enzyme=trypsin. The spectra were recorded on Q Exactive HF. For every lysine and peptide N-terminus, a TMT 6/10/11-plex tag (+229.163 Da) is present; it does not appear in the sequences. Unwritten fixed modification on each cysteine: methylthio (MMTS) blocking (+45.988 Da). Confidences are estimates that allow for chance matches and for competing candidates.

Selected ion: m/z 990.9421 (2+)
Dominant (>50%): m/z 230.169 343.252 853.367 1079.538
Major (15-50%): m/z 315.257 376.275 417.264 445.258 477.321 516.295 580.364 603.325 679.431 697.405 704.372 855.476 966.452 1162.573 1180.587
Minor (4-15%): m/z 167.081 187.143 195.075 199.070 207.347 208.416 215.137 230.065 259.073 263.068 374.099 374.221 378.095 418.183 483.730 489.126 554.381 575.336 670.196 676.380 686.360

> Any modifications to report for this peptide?
Yes, record oxidation on M13.

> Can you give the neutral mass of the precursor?
1979.870 Da, from (m/z − 1.00728) × 2.

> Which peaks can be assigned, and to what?
374.221 b2 +GS, 445.258 b3 +A, 516.295 b4 +A, 603.325 b5 +S, 704.372 b6 +T, 853.367 b7 +C, 966.452 b8 +I, 1079.538 b9 +L, 1180.587 b10 +T, 670.196 y5-H2O, 686.360 b6-H2O, 1162.573 b10-H2O, 417.264 a3, 676.380 a6, 187.143 LT-CO internal, 215.137 LT internal, 263.068 M[+15.9949]D internal, 378.095 M[+15.9949]DD internal, 230.169 intact tag

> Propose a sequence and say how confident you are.
GSAASTCILTIEM[+15.9949]DDY
Estimated confidence: very strong, 99%
Other contenders: none close

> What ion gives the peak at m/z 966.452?
m/z 966.452 is identified as b8, representing the first 8 residues (GSAASTCI), charge 1+.

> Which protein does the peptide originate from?
Nexilin (Nexn, Q7TPW1, Mus musculus), residues 592 to 607; the same sequence is also encoded elsewhere (other genes: 1).

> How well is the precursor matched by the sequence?
Expected m/z 990.9437; deviation -1.6 ppm.